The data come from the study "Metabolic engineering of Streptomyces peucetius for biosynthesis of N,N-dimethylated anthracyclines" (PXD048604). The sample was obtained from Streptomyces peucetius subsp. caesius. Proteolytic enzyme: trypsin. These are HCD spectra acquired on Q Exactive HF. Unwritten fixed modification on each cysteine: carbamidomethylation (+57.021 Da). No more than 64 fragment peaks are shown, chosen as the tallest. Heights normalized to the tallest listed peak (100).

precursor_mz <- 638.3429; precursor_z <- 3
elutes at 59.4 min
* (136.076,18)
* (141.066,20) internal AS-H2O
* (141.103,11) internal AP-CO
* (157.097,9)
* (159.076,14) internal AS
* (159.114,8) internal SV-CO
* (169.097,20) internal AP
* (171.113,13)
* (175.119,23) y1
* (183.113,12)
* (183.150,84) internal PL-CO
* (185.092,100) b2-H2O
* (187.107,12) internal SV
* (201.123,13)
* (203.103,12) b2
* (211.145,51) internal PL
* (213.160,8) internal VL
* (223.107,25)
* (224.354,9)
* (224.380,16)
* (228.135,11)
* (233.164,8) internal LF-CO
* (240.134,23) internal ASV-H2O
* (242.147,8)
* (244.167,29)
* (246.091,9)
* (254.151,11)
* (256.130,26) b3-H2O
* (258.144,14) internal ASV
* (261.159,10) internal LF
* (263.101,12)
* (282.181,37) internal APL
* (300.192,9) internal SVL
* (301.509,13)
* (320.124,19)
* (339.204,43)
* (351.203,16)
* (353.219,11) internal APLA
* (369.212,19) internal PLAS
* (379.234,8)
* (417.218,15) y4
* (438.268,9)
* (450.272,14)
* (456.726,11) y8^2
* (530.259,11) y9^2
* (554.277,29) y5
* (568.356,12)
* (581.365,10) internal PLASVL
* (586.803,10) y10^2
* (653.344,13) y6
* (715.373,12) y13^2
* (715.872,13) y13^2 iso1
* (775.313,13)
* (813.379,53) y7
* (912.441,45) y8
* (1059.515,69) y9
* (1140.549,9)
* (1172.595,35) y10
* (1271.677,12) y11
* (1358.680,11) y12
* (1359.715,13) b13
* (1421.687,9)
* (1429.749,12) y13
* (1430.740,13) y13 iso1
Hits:
- TTAPLASVLFVCVHNAGR - 99%
Modified residues: only the fixed ones | Theoretical neutral mass: 1911.9989 Da | Error: +4.2 ppm | Intensity explained: 72% | Cleavages seen: 12 of 17 | Residues the ladder does not order: A3-L5, N15-G17